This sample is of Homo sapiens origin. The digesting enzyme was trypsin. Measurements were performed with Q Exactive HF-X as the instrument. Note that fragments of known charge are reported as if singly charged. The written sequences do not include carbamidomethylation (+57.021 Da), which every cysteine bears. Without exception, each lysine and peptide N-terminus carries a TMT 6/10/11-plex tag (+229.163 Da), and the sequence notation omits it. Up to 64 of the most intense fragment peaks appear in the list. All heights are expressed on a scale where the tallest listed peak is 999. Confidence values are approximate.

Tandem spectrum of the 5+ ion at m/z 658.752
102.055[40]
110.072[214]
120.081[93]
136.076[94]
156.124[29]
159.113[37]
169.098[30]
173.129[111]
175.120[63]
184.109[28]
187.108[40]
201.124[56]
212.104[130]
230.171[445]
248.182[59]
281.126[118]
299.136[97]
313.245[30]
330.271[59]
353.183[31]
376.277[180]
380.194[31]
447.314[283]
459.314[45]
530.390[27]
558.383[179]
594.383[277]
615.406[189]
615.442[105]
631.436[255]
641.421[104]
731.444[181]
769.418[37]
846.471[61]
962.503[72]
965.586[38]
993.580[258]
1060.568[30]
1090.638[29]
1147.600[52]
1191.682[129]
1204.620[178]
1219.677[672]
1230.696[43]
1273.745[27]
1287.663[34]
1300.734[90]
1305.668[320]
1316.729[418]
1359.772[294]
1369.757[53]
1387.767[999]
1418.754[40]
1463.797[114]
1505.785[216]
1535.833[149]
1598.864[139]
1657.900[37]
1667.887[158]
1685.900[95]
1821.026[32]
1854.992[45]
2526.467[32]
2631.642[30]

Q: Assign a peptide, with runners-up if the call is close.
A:
1. NYKEPEPAPNSVSITGSVDDHFAK (99%)

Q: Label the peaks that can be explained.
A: immonium E = 102.06 | immonium H = 110.07 | immonium F = 120.08 | immonium Y = 136.08 | internal-SV-CO = 159.11 | internal-PA = 169.10 | internal-SI-CO = 173.13 | internal-PN-CO = 184.11 | internal-SV = 187.11 | internal-SI = 201.12 | internal-PN = 212.10 | tag ion = 230.17 | internal-PNS-H2O = 281.13 | internal-PNS = 299.14 | y1 = 376.28 | internal-PAPN = 380.19 | y2 = 447.31 | y3 = 594.38 | y4 = 731.44 | y5 = 846.47 | a4 = 965.59 | b4 = 993.58 | y7 = 1060.57 | b5 = 1090.64 | y8 = 1147.60 | a6 = 1191.68 | y9 = 1204.62 | b6 = 1219.68 | y10-H2O = 1287.66 | y10 = 1305.67 | b7 = 1316.73 | a8 = 1359.77 | b8-H2O = 1369.76 | b8 = 1387.77 | y11 = 1418.75 | y12 = 1505.79 | b10 = 1598.86 | a11 = 1657.90 | b11-H2O = 1667.89 | b11 = 1685.90

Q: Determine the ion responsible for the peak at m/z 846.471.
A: m/z 846.471 is labelled y5, which refers to the last 5 residues (DHFAK), charge 1+.